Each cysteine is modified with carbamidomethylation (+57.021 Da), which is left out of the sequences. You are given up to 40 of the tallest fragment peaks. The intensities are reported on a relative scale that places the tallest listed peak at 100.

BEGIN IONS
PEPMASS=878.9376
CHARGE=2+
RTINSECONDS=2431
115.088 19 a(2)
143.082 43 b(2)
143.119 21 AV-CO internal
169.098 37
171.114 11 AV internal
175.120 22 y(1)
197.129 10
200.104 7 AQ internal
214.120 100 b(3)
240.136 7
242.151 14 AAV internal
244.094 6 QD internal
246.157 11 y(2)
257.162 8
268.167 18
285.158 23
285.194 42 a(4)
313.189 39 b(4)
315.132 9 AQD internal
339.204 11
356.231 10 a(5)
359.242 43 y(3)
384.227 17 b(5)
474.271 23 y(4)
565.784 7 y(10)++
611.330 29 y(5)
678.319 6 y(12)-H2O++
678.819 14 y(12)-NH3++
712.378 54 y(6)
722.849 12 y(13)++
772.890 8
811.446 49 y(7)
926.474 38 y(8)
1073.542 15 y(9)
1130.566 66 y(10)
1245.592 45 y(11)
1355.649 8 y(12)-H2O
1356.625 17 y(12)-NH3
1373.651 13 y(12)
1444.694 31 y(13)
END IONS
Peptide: AAAVAQDGFN[Deamidated]VTHDLAR (confidence 0.99)
PTMs: deamidation on N10; Elemental formula: C75H117N23O26; Monoisotopic mass: 1755.8540 Da; Precursor error: +3.8 ppm; Species: Homo sapiens; Residues whose order the peaks leave open: none

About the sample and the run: The sample originates from Homo sapiens. Note that fragmentation was by HCD.